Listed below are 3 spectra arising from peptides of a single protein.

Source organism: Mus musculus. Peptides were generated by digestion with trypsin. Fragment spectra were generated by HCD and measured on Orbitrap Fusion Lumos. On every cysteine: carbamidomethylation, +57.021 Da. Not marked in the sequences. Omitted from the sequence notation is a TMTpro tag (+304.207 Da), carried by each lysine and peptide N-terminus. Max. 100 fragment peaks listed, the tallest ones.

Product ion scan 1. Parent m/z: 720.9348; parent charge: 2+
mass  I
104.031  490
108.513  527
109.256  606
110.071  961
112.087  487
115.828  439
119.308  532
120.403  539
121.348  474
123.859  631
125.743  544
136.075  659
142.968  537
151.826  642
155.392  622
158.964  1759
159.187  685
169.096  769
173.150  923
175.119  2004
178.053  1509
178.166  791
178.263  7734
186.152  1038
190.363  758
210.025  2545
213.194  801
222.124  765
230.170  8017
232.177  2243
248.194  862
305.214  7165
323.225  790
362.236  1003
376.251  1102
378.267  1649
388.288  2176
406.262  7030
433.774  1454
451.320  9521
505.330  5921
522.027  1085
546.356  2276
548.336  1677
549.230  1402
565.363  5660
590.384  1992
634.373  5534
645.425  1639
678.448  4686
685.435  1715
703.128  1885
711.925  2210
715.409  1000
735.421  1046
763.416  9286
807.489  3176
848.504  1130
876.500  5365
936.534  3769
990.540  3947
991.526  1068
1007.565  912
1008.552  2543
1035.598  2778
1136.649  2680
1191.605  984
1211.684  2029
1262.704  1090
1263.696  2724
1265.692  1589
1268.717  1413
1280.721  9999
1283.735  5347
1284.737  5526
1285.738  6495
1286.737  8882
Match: TVEELNK [99%]
Marked peaks: intact tag at 305.214; a1 at 378.267; b1 at 406.262; y1 at 451.320; b2 at 505.330; y2-NH3 at 548.336; y2 at 565.363; b3 at 634.373; y3 at 678.448; p-H2O++ at 711.925; a4 at 735.421; b4 at 763.416; y4 at 807.489; a5 at 848.504; b5 at 876.500; y5 at 936.534; b6 at 990.540; y6 at 1035.598

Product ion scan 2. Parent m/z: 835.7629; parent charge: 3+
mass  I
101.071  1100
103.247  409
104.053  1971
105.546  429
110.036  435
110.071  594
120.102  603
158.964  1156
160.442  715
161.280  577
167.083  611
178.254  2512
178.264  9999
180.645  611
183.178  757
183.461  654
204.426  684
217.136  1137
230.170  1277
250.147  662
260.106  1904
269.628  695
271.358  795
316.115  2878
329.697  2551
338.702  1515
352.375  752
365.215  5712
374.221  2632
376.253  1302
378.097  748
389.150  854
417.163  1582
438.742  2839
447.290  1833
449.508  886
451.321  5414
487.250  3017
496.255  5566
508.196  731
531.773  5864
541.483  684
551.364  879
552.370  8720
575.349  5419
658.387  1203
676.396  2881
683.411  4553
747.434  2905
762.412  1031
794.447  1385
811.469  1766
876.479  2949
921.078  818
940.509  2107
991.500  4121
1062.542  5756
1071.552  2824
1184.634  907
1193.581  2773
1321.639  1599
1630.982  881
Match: AAQTAEDAMQIMEQMTK [99%]
Marked peaks: Imm-Q at 101.071; Imm-M at 104.053; internal-MQ at 260.106; internal-AED at 316.115; b1 at 376.253; internal-MEQ at 389.150; internal-TAED at 417.163; b2 at 447.290; y1 at 451.321; y2 at 552.370; b3 at 575.349; b4-H2O at 658.387; b4 at 676.396; y3 at 683.411; b5 at 747.434; y4-NH3 at 794.447; y4 at 811.469; b6 at 876.479; y5 at 940.509; b7 at 991.500; b8 at 1062.542; y6 at 1071.552; y7 at 1184.634; b9 at 1193.581; b10 at 1321.639

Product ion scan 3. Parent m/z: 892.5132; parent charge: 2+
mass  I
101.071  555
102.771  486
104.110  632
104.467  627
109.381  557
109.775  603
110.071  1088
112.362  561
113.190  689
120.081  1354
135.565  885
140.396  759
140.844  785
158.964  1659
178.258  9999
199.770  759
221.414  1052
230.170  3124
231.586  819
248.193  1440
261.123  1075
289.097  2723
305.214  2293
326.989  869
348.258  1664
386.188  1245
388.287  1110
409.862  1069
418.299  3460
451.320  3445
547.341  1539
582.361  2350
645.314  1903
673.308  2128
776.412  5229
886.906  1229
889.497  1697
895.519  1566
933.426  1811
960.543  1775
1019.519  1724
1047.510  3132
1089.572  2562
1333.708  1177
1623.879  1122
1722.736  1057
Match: LENDIAEIMK [99%]
Marked peaks: intact tag at 305.214; b1 at 418.299; y1 at 451.320; b2 at 547.341; y2 at 582.361; b4 at 776.412; b5 at 889.497; y5 at 895.519; b6 at 960.543; b7 at 1089.572; b9 at 1333.708

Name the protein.
CAP-Gly domain-containing linker protein 1 (Clip1, Q922J3).

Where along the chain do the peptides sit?
LENDIAEIMK (879-888), AAQTAEDAMQIMEQMTK (1037-1053), TVEELNK (1086-1092).

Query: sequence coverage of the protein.
2% coverage, from 34 of 1391 residues.